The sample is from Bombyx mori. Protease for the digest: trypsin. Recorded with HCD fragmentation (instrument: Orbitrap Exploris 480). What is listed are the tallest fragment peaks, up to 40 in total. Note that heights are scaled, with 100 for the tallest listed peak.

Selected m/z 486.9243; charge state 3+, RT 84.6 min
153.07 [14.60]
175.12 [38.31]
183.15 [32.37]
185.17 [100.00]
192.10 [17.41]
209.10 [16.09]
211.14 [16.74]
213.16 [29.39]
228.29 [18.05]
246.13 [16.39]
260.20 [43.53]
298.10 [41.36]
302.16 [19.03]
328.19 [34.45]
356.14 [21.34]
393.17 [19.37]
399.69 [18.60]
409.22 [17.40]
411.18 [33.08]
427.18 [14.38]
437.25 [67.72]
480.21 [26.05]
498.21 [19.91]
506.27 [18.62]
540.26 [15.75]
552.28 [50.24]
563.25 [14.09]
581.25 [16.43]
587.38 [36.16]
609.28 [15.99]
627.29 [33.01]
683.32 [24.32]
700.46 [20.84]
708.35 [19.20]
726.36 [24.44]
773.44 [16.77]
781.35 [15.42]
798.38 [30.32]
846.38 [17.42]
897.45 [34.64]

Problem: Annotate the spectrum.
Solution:
- y2 +LK, 260.20
- y5 +DVI, 587.38
- y6 +L, 700.46
- b2 +HC[Carbamidomethyl], 298.10
- b3 +I, 411.18
- b4 +S, 498.21
- b3-H2O, 393.17
- b4-H2O, 480.21
- b5-H2O, 581.25
- int(LDV), 328.19

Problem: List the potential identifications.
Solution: HC[Carbamidomethyl]ISTC[Carbamidomethyl]LDVILK
Conf.: probable, 90%
Other candidates: -

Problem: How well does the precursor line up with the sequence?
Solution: The deviation from the calculated m/z of 486.9196 is +9.6 ppm.

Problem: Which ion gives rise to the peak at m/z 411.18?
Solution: Assignment for m/z 411.18: b3, i.e. the first 3 residues (HCI), charge 1+.

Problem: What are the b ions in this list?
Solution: b2, b3 and b4.